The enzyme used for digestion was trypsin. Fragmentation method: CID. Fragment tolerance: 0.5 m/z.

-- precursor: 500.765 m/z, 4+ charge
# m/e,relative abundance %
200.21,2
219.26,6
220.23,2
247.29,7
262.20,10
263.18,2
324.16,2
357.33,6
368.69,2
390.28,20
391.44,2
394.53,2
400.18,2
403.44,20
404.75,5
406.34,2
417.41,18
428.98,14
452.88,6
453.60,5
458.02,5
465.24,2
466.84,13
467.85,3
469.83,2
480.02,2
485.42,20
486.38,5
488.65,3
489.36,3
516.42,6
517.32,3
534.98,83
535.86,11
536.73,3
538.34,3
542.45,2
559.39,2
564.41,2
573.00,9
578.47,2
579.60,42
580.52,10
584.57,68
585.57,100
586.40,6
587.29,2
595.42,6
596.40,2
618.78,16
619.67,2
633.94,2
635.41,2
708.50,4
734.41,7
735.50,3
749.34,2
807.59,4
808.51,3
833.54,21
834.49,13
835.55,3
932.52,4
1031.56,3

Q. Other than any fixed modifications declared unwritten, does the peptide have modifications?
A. Modifications to report: none.

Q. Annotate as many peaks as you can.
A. 262.20 y2+; 428.98 y7++; 485.42 y8++; 534.98 y9++; 584.57 y10++; 390.28 y10+++; 585.57 y15+++; 247.29 b2+; 734.41 b6+; 833.54 b7+; 417.41 b7++; 932.52 b8+; 466.84 b8++; 1031.56 b9+; 516.42 b9++; 573.00 b10++; 579.60 y15-H2O+++; 219.26 a2+; 618.78 y16+++ or b16+++; 735.50 b6+ 13C; 834.49 b7+ 13C

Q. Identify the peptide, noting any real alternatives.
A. FVEKDDVVVIGFFKDDK
Match confidence: high
Other contenders: nothing close

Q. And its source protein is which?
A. Protein disulfide-isomerase (CGI_10026048, K1Q6X5), residues 144 to 160 (not unique: other genes encoding it, 5).